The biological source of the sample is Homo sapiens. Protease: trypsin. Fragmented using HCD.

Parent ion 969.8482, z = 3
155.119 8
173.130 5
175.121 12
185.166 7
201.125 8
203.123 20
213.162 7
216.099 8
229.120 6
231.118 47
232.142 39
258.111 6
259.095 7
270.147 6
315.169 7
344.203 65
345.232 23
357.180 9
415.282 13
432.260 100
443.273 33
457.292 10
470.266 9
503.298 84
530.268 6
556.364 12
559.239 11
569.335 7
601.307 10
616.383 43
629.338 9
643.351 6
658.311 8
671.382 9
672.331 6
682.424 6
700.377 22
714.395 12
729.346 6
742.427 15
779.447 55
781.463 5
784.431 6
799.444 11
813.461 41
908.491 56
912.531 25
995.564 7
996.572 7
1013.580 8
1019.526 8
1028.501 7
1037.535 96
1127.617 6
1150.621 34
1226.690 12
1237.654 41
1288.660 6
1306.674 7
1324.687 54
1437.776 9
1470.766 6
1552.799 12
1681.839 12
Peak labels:
175.121 → y1+
232.142 → y2+
432.260 → y4+
503.298 → y5+
616.383 → y6+
779.447 → y7+
908.491 → y8+
1037.535 → y9+
1150.621 → y10+
1237.654 → y11+
1324.687 → y12+
1437.776 → y13+
1552.799 → y14+
1681.839 → y15+
231.118 → b2+
344.203 → b3+
443.273 → b4+
671.382 → b6+
742.427 → b7+
813.461 → b8+
912.531 → b9+
1013.580 → b10+
1127.617 → b11+
1226.690 → b12+
1470.766 → b14+
1019.526 → y9-H2O+
1306.674 → y12-H2O+
995.564 → b10-H2O+
203.123 → a2+
173.130 → VT-CO internal
185.166 → LV-CO internal
201.125 → VT internal
213.162 → LV internal
216.099 → TN internal
229.120 → ID internal
258.111 → DAA internal
259.095 → EE internal
315.169 → VTN internal
357.180 → DAAV internal
457.292 → MLVI internal
996.572 → b10-H2O+ isotope
Best candidate: VMLVIDAAVTNVEDLSSLEEYLASLGR
ID confidence: 99%
Modified residues: none
Molecular formula: C127H211N31O44S
Theoretical neutral mass: 2906.4947 Da
Error: +9.7 ppm
Intensity explained: 83%
Bond coverage: 23 of 26
Protein match: Neuroglobin (NGB, Q9NPG2)
Location: 68-94
Measured neutral mass: 2906.523 Da
Residues whose order the peaks leave open: V1-M2, I5-D6, S24-L25